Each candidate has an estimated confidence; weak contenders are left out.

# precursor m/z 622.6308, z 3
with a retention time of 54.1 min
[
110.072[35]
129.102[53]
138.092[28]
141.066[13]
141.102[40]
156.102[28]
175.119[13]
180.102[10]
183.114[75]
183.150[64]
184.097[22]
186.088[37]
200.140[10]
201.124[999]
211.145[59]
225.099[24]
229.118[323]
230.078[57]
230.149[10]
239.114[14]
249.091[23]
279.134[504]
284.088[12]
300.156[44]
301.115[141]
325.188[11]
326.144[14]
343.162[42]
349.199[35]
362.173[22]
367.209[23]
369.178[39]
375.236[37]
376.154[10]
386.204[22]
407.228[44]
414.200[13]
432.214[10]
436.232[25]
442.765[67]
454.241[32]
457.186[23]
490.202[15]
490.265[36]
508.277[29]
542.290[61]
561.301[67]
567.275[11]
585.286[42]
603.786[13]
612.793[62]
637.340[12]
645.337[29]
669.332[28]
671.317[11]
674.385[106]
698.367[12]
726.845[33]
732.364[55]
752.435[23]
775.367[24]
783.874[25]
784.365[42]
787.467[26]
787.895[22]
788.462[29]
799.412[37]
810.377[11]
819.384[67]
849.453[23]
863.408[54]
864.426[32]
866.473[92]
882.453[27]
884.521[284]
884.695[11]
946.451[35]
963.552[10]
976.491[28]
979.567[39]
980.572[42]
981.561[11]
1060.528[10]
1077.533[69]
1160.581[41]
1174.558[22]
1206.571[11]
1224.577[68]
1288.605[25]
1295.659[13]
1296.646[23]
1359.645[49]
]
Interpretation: DLANDIM[Oxidation]TLMSHTKPY
Estimated confidence: 99%
Mods: oxidation on M7; Molecular formula: C80H128N20O27S2; Mass error: +0.3 ppm; Matched intensity: 62%; Bonds covered: 13 of 15; Organism: Homo sapiens; Measured neutral mass: 1864.871 Da; Order taken from the database: D1-L2, P15-Y16
Fragment ions:
imm(H) 110.07
AN internal 186.09
a2 201.12
SH internal 225.10
b2 229.12
ND internal 230.08
TK internal 230.15
HT internal 239.11
M[Oxidation]T internal 249.09
y2 279.13
b3 300.16
AND internal 301.12
SHT internal 326.14
NDI internal 343.16
HTK-H2O internal 349.20
IM[Oxidation]T internal 362.17
HTK internal 367.21
DIM[Oxidation] internal 376.15
a4 386.20
y3 407.23
b4 414.20
SHTK internal 454.24
MSHT internal 457.19
y4-H2O 490.27
y4 508.28
y10-H2O^2 603.79
y10^2 612.79
y5 645.34
y11^2 669.33
y12^2 726.85
y6 732.36
y13^2 783.87
y14-H2O^2 810.38
y14^2 819.38
y7 863.41
y8 976.49
y9 1077.53
y10-CH4SO 1160.58
y10-H2O 1206.57
y10 1224.58

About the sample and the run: The sample analysed here came from Homo sapiens. The experiment used HCD for fragmentation.